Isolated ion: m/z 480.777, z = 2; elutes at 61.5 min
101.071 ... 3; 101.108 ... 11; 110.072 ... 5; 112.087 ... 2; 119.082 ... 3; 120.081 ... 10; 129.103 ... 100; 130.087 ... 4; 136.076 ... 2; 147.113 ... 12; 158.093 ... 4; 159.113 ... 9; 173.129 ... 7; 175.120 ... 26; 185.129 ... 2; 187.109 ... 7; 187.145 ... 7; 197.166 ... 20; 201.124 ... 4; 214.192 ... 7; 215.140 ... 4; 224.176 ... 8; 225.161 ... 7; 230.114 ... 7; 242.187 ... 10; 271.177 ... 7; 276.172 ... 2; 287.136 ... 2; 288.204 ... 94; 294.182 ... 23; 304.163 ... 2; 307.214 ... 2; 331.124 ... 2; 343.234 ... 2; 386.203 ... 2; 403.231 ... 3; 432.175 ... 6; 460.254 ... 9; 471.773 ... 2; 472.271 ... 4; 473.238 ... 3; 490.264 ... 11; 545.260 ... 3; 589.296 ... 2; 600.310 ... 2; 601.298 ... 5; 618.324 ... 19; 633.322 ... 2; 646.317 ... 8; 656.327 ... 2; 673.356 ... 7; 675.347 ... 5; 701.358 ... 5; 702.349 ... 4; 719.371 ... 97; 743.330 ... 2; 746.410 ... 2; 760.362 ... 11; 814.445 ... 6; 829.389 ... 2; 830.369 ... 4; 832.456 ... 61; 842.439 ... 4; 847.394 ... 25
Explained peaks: 175.12 [y1]; 288.20 [y2]; 403.23 [y3]; 490.26 [y4]; 618.32 [y5]; 719.37 [y6]; 832.46 [y7]; 242.19 [b2]; 343.23 [b3]; 673.36 [b6]; 158.09 [y1-NH3]; 271.18 [y2-NH3]; 386.20 [y3-NH3]; 473.24 [y4-NH3]; 600.31 [y5-H2O]; 601.30 [y5-NH3]; 701.36 [y6-H2O]; 702.35 [y6-NH3]; 814.45 [y7-H2O]; 224.18 [b2-H2O]; 225.16 [b2-NH3]; 656.33 [b6-NH3]; 101.11 [a1]; 214.19 [a2]; 471.77 [p-H2O++]; 472.27 [p-NH3++]; 187.15 [int(LT-CO)]; 215.14 [int(LT)]; 230.11 [int(TQ)]; 331.12 [int(QSD)]; 432.18 [int(TQSD)]; 101.07 [imm Q]; 112.09 [imm R-NH3]
Likeliest peptide: KLTQSDIR - 0.99
Formula: C40H73N13O14
Matched intensity: 60%
Bond coverage: 7 of 7
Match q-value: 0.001
Observed mass: 959.539 Da
Stretches of unproven order: none

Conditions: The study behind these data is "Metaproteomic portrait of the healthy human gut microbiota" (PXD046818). The sample: organism: human gut metagenome; material: feces; clinical group: healthy. The proteins were cleaved with trypsin. Spectra from orbitrap, fragmentation method HCD.